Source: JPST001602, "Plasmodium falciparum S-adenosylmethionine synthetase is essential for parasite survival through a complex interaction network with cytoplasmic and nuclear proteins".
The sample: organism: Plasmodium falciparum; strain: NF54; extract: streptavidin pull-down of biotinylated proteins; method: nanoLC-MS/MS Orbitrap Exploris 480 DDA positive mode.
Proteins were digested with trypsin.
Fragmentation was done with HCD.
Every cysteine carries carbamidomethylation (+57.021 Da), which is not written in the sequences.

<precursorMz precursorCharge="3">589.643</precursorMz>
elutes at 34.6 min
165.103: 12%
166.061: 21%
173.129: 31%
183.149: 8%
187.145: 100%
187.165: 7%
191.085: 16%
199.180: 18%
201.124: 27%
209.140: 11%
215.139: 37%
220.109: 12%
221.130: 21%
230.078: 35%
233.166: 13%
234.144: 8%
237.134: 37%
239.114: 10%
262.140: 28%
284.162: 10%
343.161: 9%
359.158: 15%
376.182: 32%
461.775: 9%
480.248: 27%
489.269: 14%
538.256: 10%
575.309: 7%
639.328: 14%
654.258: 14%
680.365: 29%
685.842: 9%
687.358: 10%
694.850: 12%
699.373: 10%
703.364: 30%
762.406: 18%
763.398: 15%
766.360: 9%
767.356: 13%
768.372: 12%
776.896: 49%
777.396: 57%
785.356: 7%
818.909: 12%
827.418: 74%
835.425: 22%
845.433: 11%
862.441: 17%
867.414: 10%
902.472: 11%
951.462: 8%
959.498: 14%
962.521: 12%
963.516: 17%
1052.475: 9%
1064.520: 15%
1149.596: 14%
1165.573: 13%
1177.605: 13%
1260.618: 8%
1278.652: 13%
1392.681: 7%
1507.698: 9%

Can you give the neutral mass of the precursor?
The expression (m/z − 1.00728) × 3 evaluates to 1765.907 Da.

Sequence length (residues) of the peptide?
Peptide length = 14 residues.

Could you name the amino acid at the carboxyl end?
Lysine, K.

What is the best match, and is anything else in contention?
ITFQQFRDELLNDK, probability 99%

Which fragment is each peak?
262.140: y2; 376.182: y3; 489.269: y4; 1149.596: y9; 575.309: y9++; 639.328: y10++; 703.364: y11++; 776.896: y12++; 827.418: y13++; 215.139: b2; 1165.573: b9; 1278.652: b10; 359.158: y3-NH3; 694.850: y11-NH3++; 768.372: y12-NH3++; 818.909: y13-NH3++; 687.358: b11-H2O++; 187.145: a2; 230.078: internal ND; 343.161: internal LND; 777.396: y12++ 13C

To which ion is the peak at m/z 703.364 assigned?
The peak at m/z 703.364 is assigned to y11++, which represents the last 11 residues (QQFRDELLNDK), charge 2+.

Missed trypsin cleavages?
1, on the C-terminal side of R7.